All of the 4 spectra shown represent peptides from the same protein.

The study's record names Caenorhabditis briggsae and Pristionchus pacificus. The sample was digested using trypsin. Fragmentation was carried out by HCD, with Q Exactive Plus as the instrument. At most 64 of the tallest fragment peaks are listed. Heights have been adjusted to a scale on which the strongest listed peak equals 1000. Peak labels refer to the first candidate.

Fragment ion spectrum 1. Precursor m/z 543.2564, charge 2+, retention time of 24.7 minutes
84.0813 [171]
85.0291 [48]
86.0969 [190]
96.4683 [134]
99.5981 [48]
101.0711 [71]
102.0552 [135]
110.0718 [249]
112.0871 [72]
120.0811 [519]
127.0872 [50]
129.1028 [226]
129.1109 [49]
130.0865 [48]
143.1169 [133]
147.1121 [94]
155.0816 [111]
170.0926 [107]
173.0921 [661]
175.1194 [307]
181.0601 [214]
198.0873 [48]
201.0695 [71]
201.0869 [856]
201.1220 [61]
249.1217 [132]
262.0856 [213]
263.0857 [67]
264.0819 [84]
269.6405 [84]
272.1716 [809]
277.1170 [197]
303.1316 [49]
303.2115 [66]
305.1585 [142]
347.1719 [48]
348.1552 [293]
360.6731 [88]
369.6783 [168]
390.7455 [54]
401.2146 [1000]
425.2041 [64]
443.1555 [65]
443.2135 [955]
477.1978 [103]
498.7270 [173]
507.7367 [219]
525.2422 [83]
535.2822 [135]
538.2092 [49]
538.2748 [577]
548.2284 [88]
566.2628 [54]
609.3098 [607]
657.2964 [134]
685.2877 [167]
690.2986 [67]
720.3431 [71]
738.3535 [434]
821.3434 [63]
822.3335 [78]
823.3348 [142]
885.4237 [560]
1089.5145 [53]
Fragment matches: 175.1194 is y1 +R; 401.2146 is y3 +PE; 538.2748 is y4 +H; 269.6405 is y4++; 609.3098 is y5 +A; 305.1585 is y5++; 738.3535 is y6 +E; 369.6783 is y6++; 885.4237 is y7 +F; 443.2135 is y7++; 507.7367 is y8++ +E; 201.0869 is b2 +AE; 348.1552 is b3 +F; 477.1978 is b4 +E; 685.2877 is b6 +AH; 720.3431 is y6-H2O; 360.6731 is y6-H2O++; 498.7270 is y8-H2O++; 173.0921 is a2; 657.2964 is a6; 249.1217 is internal-EF-CO; 277.1170 is internal-EF; 102.0552 is imm(E); 110.0718 is imm(H); 112.0871 is imm(R-NH3); 120.0811 is imm(F)
Call: AEFEAHPER, almost certain

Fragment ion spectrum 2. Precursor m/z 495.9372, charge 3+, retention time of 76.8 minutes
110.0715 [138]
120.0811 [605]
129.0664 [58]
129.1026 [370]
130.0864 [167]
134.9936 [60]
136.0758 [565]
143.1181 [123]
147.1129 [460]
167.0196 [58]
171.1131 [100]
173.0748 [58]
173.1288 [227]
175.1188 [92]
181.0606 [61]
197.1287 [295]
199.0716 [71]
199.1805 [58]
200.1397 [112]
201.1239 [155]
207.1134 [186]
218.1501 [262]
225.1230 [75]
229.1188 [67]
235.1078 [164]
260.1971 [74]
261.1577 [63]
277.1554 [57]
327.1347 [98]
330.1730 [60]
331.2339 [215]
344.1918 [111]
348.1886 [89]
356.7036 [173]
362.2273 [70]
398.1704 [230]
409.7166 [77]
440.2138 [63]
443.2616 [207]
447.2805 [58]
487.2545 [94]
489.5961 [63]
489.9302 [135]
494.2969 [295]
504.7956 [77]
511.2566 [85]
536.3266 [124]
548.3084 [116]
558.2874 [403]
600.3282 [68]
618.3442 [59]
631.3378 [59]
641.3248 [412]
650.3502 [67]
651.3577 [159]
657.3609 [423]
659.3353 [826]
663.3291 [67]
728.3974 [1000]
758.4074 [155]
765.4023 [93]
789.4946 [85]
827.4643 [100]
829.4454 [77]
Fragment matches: 147.1129 is y1 +K; 218.1501 is y2 +A; 331.2339 is y3 +L; 494.2969 is y4 +Y; 657.3609 is y5 +Y; 728.3974 is y6 +A; 827.4643 is y7 +V; 344.1918 is b4; 443.2616 is b5 +V; 558.2874 is b6 +D; 659.3353 is b7 +T; 330.1730 is b7++; 758.4074 is b8 +V; 829.4454 is b9 +A; 129.1026 is y1-H2O; 130.0864 is y1-NH3; 200.1397 is y2-H2O; 201.1239 is y2-NH3; 641.3248 is b7-H2O; 631.3378 is a7; 489.9302 is parent-H2O+++; 143.1181 is internal-AV-CO; 171.1131 is internal-AV; 207.1134 is internal-AY-CO; 235.1078 is internal-AY; 277.1554 is internal-YL; 327.1347 is internal-YY; 398.1704 is internal-AYY; 511.2566 is internal-AYYL; 136.0758 is imm(Y)
Call: KGSAVDTVAYYLAK, almost certain

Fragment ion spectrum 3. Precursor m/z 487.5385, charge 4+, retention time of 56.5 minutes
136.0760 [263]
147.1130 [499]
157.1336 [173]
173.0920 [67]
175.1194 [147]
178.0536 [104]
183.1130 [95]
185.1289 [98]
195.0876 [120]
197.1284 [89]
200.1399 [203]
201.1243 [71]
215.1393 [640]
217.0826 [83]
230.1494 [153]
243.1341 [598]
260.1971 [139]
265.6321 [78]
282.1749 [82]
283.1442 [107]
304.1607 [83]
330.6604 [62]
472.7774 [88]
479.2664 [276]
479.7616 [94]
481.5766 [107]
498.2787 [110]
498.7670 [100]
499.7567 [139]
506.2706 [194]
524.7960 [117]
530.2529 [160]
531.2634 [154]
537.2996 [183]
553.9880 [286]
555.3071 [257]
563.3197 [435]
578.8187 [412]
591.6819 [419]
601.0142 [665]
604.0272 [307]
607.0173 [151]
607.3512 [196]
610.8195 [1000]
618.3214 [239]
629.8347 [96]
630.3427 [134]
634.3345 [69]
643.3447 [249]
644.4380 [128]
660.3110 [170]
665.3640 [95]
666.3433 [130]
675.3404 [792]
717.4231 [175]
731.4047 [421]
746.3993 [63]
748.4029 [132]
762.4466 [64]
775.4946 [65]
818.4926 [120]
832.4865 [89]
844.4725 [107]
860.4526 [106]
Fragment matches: 147.1130 is y1 +K; 260.1971 is y2 +L; 775.4946 is y6; 604.0272 is y16+++; 195.0876 is b2 +HG; 282.1749 is b5++ +VLR; 472.7774 is b9++; 537.2996 is b10++ +E; 844.4725 is b15++; 563.3197 is b15+++; 601.0142 is b16+++ +L; 762.4466 is y13-NH3++; 818.4926 is y14-H2O++; 136.0760 is imm(Y)
Call: HGVLRPVNAEVYRPVLK, almost certain

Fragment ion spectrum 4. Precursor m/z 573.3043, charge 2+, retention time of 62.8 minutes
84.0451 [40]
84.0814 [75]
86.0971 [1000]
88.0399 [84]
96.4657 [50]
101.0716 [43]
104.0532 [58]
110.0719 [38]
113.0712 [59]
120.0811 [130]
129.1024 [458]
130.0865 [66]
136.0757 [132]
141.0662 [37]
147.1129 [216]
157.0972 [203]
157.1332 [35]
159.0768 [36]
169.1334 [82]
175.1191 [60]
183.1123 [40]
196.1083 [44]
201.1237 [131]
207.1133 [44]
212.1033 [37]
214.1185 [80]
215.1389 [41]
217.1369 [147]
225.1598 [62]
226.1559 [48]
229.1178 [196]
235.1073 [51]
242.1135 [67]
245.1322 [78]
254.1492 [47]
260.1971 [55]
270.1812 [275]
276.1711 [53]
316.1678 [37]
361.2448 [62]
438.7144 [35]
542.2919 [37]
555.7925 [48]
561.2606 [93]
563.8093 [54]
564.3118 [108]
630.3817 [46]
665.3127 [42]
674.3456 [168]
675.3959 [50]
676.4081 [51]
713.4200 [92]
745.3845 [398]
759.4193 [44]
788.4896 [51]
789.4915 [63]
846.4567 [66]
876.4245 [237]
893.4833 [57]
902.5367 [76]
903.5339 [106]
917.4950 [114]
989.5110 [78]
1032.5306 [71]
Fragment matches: 147.1129 is y1 +K; 561.2606 is y5; 674.3456 is y6 +L; 745.3845 is y7 +A; 876.4245 is y8 +M; 438.7144 is y8++; 989.5110 is y9 +L; 157.0972 is b2 +GV; 270.1812 is b3 +L; 130.0865 is y1-NH3; 201.1237 is y2-NH3; 129.1024 is a2; 217.1369 is internal-LM-CO; 245.1322 is internal-LM; 316.1678 is internal-LMA; 84.0814 is imm(K-NH3); 86.0971 is imm(L/I); 88.0399 is imm(D); 104.0532 is imm(M)
Call: GVLMALNNDAK, almost certain

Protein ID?
Saccharopine dehydrogenase (NAD(+), L-glutamate-forming) (WBGene00106812, A0A8R1UD23, Pristionchus pacificus).

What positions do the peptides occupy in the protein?
AEFEAHPER (312-320), GVLMALNNDAK (690-700), KGSAVDTVAYYLAK (851-864), HGVLRPVNAEVYRPVLK (933-949).

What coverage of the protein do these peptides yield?
Residue count: 51 covered of 967 total (5%).